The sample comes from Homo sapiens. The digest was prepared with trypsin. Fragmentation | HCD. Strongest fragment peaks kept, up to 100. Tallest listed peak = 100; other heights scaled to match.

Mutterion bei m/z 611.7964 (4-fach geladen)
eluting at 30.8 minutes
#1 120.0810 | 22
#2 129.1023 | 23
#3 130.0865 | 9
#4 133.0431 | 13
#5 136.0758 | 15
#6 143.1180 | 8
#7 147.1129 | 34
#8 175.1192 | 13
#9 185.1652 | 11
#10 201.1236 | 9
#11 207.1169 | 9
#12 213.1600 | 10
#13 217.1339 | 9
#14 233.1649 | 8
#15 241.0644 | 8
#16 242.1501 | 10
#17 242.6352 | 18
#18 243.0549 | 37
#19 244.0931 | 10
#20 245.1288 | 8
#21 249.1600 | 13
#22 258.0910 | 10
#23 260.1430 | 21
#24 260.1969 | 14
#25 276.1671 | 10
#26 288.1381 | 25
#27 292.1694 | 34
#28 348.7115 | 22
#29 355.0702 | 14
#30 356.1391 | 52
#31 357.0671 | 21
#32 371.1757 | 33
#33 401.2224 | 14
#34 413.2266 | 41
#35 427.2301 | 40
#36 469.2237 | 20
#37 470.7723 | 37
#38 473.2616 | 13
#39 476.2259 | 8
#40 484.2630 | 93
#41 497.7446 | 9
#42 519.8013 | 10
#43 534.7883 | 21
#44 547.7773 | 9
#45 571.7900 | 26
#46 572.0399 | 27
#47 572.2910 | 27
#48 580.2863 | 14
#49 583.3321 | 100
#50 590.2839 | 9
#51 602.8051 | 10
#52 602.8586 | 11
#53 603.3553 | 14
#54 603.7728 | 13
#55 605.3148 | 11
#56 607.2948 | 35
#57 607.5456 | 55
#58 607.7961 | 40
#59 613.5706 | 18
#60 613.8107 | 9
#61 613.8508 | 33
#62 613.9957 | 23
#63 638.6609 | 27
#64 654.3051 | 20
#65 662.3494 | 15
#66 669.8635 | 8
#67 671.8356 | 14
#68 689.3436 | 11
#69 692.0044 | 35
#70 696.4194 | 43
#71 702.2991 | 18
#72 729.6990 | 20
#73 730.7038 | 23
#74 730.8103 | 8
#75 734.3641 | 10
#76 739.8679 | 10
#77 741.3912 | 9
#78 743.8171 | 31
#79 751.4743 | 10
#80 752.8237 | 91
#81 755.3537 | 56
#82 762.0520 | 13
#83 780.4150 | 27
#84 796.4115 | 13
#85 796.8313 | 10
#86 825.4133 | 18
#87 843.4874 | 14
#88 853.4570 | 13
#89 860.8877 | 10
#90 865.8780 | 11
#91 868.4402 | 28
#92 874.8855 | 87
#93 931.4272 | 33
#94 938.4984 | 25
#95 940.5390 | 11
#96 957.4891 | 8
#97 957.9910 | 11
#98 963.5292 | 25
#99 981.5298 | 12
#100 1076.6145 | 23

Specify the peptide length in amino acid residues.
Peptide length = 21 residues.

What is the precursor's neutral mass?
2443.156 Da, where the mass equals 4 times (m/z − 1.00728).

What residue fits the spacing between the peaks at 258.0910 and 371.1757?
The gap comes to 113.0847. The residue that fits is leucine or isoleucine (L/I), residue mass 113.0841.

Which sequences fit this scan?
C[Carbamidomethyl]PLC[Carbamidomethyl]TC[Carbamidomethyl]SARPEATPFLVAHTR
Estimated confidence: 99%

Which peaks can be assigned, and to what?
{"120.0810": "imm F", "133.0431": "a(1)", "175.1192": "y(1)", "185.1652": "internal LV-CO", "207.1169": "y(3)^2", "213.1600": "internal LV", "217.1339": "internal PF-CO", "242.6352": "y(4)^2", "245.1288": "internal PF", "258.0910": "b(2)", "276.1671": "y(2)", "292.1694": "y(5)^2", "348.7115": "y(6)^2", "371.1757": "b(3)", "413.2266": "y(3)", "470.7723": "y(8)^2", "484.2630": "y(4)", "571.7900": "y(20)^4", "572.0399": "y(20)^4+i", "572.2910": "y(20)^4+2i", "583.3321": "y(5)", "607.2948": "precursor-H2O^4", "607.5456": "precursor-NH3^4", "607.7961": "precursor-NH3^4+i", "638.6609": "y(17)^3", "669.8635": "y(12)^2", "692.0044": "y(18)^3", "696.4194": "y(6)", "702.2991": "b(12)^2", "729.6990": "y(19)^3", "743.8171": "b(13)-H2O^2", "752.8237": "b(13)^2", "762.0520": "y(20)^3", "843.4874": "y(7)", "865.8780": "b(15)-H2O^2", "874.8855": "b(15)^2", "931.4272": "b(16)^2", "940.5390": "y(8)", "957.4891": "y(17)^2", "957.9910": "y(17)^2+i"}